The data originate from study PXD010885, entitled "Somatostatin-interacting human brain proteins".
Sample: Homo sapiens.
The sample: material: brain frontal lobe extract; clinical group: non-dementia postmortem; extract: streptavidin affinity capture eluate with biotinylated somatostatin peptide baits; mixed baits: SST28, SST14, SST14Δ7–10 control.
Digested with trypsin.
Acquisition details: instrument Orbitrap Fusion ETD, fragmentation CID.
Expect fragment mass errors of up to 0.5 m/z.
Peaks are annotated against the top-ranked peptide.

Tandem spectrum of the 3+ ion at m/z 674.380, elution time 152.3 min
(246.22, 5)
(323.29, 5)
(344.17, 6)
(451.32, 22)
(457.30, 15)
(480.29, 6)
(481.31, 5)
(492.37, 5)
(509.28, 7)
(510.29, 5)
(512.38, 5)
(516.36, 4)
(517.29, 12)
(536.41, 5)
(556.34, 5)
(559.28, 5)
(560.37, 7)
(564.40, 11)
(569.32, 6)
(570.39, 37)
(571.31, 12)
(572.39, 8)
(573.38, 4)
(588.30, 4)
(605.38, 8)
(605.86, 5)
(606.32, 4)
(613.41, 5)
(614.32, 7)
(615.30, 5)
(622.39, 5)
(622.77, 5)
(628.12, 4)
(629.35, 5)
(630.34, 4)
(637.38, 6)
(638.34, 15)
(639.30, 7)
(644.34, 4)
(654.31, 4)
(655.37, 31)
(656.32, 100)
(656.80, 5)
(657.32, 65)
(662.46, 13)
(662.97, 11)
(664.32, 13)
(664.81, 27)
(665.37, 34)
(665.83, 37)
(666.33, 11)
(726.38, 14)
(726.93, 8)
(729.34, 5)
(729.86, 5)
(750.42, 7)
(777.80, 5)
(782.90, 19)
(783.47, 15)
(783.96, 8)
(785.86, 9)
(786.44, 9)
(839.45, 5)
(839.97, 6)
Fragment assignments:
y1 +K(itraq8)	451.32
y2 +L	564.40
y3 +W	750.42
y7++	605.38
y9++ +NQ	726.38
y10++ +I	782.90
y11++ +L	839.45
b3 +(ac)-STL	344.17
b4 +L	457.30
b5 +I	570.39
b13++	785.86
b5 iso1	571.31
Potential peptides:
1. (ac)-STLLINQPQYAWLK(itraq8) - 0.99
PTMs: acetylation on the N-terminus and an iTRAQ 8-plex tag on K14 | Chemical formula: C88[13C]7H149N22[15N]O25 | Share of listed intensity explained: 22% | Protein: Alpha-aminoadipic semialdehyde dehydrogenase (ALDH7A1, P49419) | Precursor neutral mass: 2020.118 Da